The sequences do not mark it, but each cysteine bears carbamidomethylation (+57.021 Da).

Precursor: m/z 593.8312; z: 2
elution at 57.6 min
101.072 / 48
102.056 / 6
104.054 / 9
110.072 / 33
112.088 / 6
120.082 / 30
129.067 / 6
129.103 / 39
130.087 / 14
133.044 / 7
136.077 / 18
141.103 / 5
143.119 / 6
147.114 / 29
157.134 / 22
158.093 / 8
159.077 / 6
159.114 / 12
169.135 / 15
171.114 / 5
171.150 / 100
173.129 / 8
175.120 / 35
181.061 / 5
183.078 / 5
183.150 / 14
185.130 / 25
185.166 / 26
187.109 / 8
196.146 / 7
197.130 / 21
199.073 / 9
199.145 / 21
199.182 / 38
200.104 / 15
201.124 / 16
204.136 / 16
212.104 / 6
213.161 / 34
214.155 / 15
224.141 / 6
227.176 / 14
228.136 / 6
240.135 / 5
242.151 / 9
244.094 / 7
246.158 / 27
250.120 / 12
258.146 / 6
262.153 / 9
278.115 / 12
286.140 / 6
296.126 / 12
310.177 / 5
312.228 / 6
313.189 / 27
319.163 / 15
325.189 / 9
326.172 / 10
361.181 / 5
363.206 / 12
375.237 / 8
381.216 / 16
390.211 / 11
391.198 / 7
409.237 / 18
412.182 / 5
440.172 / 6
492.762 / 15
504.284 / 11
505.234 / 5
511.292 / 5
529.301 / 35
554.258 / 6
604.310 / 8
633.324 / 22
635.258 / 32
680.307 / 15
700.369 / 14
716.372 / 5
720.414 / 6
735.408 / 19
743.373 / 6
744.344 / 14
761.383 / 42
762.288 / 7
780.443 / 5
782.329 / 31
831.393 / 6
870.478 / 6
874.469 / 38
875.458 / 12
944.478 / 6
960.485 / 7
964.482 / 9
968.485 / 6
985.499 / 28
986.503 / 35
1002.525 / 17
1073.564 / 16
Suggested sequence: IAQIQEELSR
Certainty: 90%
Other candidates: n/a
Modified residues: none | Error: +10.5 ppm | Intensity explained: 25% | Bonds covered: 9 of 9 | Observed mass: 1185.648 Da
Matched peaks: 101.072 is Q immonium, 102.056 is E immonium, 112.088 is R-NH3 immonium, 157.134 is a2+, 158.093 is y1-NH3+, 175.120 is y1+, 185.130 is b2+, 262.153 is y2+, 313.189 is b3+, 375.237 is y3+, 492.762 is y8-H2O++, 504.284 is y4+, 633.324 is y5+, 743.373 is y6-H2O+, 761.383 is y6+, 874.469 is y7+, 985.499 is y8-NH3+, 1002.525 is y8+, 1073.564 is y9+
Another precursor seems to contribute: VVDGLGNPIDGK (2+, m/z 592.32): 147.114 is y1+, 199.145 is b2+, 204.136 is y2+, 319.163 is y3+, 529.301 is y5+, 700.369 is y7+, 870.478 is y9+

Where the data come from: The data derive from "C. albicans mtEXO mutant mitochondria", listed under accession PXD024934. The biological source of the sample is Candida albicans. Sample conditions: material: isolated mitochondria; extract: FASP trypsin digest. Peptides were produced with trypsin as the protease. Tandem mass spectra were obtained on LTQ Orbitrap Elite by means of HCD fragmentation.